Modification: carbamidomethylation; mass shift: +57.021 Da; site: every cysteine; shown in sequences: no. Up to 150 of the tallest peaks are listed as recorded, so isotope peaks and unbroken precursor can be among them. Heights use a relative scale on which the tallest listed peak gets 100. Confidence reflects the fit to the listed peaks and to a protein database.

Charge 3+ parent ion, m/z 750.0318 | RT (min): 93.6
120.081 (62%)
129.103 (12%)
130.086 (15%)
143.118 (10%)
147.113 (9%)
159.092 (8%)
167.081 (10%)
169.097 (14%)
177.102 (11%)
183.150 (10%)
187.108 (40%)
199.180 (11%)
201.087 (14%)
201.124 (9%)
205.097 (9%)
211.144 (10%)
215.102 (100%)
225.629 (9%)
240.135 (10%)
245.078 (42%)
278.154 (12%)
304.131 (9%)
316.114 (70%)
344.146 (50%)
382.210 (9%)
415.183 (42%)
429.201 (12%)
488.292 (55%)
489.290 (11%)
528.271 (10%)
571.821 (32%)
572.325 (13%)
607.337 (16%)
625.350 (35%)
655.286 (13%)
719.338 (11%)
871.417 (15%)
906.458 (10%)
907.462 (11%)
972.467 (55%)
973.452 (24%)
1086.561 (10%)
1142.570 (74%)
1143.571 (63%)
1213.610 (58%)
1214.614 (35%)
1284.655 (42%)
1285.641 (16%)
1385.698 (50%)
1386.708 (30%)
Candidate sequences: {"VDEALGFMTAAGLTMDHPIMK": "confident"}
Observed mass: 2247.074 Da
Annotation:
Imm-F 120.081
y1-H2O+ 129.103
y1-NH3+ 130.086
y1+ 147.113
internal GF-CO 177.102
internal PI-CO 183.150
a2+ 187.108
internal EA 201.087
internal GF 205.097
internal PI 211.144
b2+ 215.102
internal DE 245.078
y2+ 278.154
internal MTA 304.131
internal DEA 316.114
b3+ 344.146
b4+ 415.183
internal DEAL 429.201
y4+ 488.292
b5+ 528.271
y5+ 625.350
y7+ 871.417
y8+ 972.467
y10+ 1142.570
y10+ isotope 1143.571
y11+ 1213.610
y11+ isotope 1214.614
y12+ 1284.655
y13+ 1385.698
y13+ isotope 1386.708

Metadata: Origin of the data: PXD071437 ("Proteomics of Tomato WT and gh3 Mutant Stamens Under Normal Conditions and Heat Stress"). Organism: Solanum lycopersicum. Sample conditions: strain: Micro-Tom; material: stamens from 10 mm floral buds. Peptides were generated by digestion with trypsin. For these measurements the instrument was Q Exactive.